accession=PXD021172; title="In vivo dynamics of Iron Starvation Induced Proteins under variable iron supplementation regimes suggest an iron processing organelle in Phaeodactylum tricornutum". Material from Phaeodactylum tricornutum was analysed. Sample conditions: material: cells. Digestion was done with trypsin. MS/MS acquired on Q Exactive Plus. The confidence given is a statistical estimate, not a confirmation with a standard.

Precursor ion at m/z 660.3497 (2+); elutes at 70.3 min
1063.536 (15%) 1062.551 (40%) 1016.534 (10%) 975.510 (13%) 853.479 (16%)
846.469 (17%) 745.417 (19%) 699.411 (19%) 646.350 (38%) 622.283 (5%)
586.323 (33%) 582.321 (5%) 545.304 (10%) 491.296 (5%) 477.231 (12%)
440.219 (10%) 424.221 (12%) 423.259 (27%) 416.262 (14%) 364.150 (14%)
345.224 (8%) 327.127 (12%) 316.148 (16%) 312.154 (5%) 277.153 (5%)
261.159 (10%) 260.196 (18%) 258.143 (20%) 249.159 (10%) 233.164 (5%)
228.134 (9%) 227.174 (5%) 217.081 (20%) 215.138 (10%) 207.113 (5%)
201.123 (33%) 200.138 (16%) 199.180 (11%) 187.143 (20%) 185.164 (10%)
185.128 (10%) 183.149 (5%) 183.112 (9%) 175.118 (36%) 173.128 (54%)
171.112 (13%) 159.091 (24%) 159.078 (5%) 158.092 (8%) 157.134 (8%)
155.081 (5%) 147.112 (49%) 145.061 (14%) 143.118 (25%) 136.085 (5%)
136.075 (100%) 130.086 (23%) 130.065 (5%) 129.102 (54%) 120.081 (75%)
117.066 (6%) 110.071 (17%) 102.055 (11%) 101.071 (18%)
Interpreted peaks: 102.055 immonium E, 117.066 a2, 120.081 immonium F, 129.102 y1-H2O, 130.086 y1-NH3, 136.075 immonium Y, 145.061 b2, 147.112 y1, 258.143 b3, 260.196 y2, 364.150 int. SEF, 423.259 y3, 424.221 int. FIY, 440.219 int. IYY, 477.231 int. LSEF, 586.323 y4, 699.411 y5, 846.469 y6, 975.510 y7, 1062.551 y8
Interpretation: SGLSEFIYYLK
Confidence in the match: very strong, 99%
Mods: none
Formula: C64H94N12O18
Monoisotopic mass: 1318.6809 Da
Mass error: +3.0 ppm
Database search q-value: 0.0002
Protein: Uncharacterized protein (PTTT1_LOCUS39110, A0A8J9SEV5)
Measured neutral mass: 1318.685 Da
Stretches of unproven order: S1-G2